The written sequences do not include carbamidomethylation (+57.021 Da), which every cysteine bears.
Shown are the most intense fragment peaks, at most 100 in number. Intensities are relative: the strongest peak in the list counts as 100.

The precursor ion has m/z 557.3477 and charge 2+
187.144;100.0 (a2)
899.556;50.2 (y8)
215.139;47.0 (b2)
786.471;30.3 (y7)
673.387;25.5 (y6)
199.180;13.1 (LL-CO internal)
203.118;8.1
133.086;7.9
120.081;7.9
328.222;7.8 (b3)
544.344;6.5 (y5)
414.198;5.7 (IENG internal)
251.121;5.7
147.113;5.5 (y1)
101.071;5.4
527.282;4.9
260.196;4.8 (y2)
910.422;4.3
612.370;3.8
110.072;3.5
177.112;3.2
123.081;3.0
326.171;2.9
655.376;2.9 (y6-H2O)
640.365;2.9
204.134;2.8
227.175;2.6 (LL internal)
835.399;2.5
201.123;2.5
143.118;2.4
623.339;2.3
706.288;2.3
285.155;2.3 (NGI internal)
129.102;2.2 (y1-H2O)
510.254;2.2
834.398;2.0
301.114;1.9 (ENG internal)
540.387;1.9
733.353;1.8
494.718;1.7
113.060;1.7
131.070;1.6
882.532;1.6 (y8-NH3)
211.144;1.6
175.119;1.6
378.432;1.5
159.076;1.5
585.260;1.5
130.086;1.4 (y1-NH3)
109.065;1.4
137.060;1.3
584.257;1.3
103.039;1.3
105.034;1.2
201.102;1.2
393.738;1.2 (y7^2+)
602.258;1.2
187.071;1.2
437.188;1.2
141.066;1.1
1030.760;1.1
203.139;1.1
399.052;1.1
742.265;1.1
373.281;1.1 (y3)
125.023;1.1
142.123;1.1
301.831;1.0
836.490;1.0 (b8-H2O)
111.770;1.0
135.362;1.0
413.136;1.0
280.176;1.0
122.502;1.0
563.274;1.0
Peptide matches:
#1 TLLIENGILK (99%)
Chemical formula: C51H92N12O15 | Calculated monoisotopic mass: 1112.6805 Da | Mass error: +0.3 ppm | Matched intensity: 72% | Bond coverage: 7 of 9 | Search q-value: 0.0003 | Protein: Metalloprotease slr1322 (slr1322, P74002) | Position in protein: 333-342 | Taxon: Synechocystis sp. | Observed mass: 1112.681 Da

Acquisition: The sample analysed here came from Synechocystis sp. PCC 6803. Recorded for this sample: strain: PCC 6803; material: cells; genotype: wild type with plasmid pVZ322S expressing Slr1079-3xFLAG; treatment: bait: Slr1079-3xFLAG; time: 24 h after rhamnose induction; medium: CD medium (high-density cultivation); extract: anti-FLAG co-immunoprecipitation eluate. Proteins were proteolysed with trypsin. The spectra were recorded on Q Exactive HF. Note that fragments of known charge are reported as if singly charged.